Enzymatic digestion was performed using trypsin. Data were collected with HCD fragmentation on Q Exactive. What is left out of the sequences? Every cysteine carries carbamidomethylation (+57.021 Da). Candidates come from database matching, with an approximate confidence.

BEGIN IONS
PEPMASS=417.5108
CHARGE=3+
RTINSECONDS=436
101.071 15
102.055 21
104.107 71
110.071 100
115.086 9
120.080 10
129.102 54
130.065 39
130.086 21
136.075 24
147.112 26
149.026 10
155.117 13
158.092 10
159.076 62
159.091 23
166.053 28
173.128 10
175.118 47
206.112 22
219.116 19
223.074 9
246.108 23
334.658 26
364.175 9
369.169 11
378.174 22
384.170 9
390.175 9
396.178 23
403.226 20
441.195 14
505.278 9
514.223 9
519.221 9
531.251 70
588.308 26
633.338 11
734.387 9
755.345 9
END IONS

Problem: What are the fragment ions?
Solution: 102.055 -> y1-CH4SO | 110.071 -> immonium H | 159.076 -> y2-CH4SO | 159.091 -> immonium W | 166.053 -> y1 | 223.074 -> y2 | 246.108 -> y3-CH4SO | 334.658 -> b6 2+ | 369.169 -> b7-H2O 2+ | 378.174 -> b7 2+ | 396.178 -> precursor-CH4SO 3+ | 514.223 -> b5-NH3 | 519.221 -> y5-CH4SO | 531.251 -> b5 | 755.345 -> b7

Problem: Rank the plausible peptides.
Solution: RTASDHSWSGM(+15.99)
Est. probability: 99%

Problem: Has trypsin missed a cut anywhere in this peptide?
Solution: No cut occurred after R1, so the count is 1.

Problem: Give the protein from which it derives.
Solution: Isoform 2 of Spectrin beta chain, non-erythrocytic 1 (Sptbn1, Q62261-2), residues 2144 to 2154.